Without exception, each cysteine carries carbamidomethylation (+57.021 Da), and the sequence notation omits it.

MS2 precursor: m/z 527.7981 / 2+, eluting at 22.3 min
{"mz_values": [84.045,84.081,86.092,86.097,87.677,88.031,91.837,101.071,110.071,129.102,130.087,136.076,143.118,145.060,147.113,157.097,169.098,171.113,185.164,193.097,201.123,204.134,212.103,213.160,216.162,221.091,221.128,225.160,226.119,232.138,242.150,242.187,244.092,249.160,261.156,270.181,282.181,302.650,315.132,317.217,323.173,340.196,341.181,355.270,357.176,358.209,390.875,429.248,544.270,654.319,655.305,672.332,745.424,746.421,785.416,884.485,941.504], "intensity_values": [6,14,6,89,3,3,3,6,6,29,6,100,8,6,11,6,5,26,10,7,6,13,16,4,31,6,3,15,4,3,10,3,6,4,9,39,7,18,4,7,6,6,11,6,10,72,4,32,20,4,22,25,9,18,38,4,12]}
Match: LGVLQDAPNK
Certainty: very high, 99%
Elemental formula: C46H79N13O15; Mass error: -0.2 ppm; Intensity explained: 66%; Cleavages seen: 9 of 9; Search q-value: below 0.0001; Measured neutral mass: 1053.582 Da
Interpreted peaks:
- Imm-Q-NH3, 84.045
- Imm-K-NH3, 84.081
- Imm-L/I, 86.097
- Imm-Q, 101.071
- y1-H2O, 129.102
- y1-NH3, 130.087
- a2, 143.118
- y1, 147.113
- int GV, 157.097
- int AP, 169.098
- b2, 171.113
- int VL-CO, 185.164
- int PN, 212.103
- int VL, 213.160
- int LQ, 242.150
- a3, 242.187
- int QD, 244.092
- y2, 261.156
- b3, 270.181
- int QDA, 315.132
- y3-H2O, 340.196
- y3-NH3, 341.181
- int LQD, 357.176
- y3, 358.209
- y4, 429.248
- y5, 544.270
- y6-H2O, 654.319
- y6-NH3, 655.305
- y6, 672.332
- y7, 785.416
- y8, 884.485
- y9, 941.504

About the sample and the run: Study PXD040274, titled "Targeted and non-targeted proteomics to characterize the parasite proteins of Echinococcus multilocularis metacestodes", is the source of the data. The analysed material came from Echinococcus multilocularis. The study characterises the proteome of in vitro grown Echinococcus multilocularis metacestodes, comparing vesicle tissue, vesicle fluid and conditioned culture medium, plus vesicle fluid from infected mice, and uses targeted proteomics to follow uptake of HA-tagged antigen B subunits. Recorded for this sample: material: metacestode vesicle tissue; method: nanoLC C18, Q Exactive, data-dependent label-free. Enzyme used for proteolysis: trypsin. Fragmentation technique: HCD.